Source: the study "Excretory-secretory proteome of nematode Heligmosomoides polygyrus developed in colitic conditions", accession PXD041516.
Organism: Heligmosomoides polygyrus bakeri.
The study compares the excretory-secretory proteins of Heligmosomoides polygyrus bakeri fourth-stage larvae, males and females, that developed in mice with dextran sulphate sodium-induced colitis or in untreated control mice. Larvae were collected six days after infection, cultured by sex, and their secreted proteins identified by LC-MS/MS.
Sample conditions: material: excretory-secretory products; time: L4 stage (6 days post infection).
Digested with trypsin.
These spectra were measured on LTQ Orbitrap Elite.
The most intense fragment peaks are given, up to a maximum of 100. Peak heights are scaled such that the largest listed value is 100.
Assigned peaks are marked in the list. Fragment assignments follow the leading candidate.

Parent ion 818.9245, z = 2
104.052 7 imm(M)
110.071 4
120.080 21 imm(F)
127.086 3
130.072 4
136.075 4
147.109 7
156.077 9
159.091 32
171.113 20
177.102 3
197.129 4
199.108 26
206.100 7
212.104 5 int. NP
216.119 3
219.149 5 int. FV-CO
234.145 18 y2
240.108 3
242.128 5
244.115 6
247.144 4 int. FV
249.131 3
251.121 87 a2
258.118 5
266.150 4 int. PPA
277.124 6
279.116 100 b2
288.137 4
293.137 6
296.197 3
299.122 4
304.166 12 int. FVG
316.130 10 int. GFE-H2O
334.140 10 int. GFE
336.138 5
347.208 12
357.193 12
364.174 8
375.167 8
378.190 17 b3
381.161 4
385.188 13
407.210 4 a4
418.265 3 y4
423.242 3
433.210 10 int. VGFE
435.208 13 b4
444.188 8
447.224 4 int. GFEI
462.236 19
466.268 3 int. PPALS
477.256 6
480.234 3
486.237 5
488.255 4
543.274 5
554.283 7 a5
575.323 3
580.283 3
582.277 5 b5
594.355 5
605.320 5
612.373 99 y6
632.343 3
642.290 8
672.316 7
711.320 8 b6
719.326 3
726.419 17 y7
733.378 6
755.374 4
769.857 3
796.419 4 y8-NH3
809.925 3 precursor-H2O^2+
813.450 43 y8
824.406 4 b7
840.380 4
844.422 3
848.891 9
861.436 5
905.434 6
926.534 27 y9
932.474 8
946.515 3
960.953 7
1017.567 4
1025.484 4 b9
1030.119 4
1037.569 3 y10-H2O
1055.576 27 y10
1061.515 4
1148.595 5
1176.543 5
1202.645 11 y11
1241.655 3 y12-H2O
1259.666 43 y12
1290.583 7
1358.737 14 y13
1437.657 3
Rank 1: MFVGFEISNPPALSK, probability 0.99
Molecular formula: C76H117N17O21S
Monoisotopic mass: 1635.8331 Da
Precursor mass error: +0.8 ppm
Cleavages seen: 10 of 14
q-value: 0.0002
From protein: PAZ domain-containing protein (HPBE_LOCUS14784, A0A183G0Y0)
Species: Heligmosomoides polygyrus
Order not shown by the fragments: M1-F2, A12-L13, S14-K15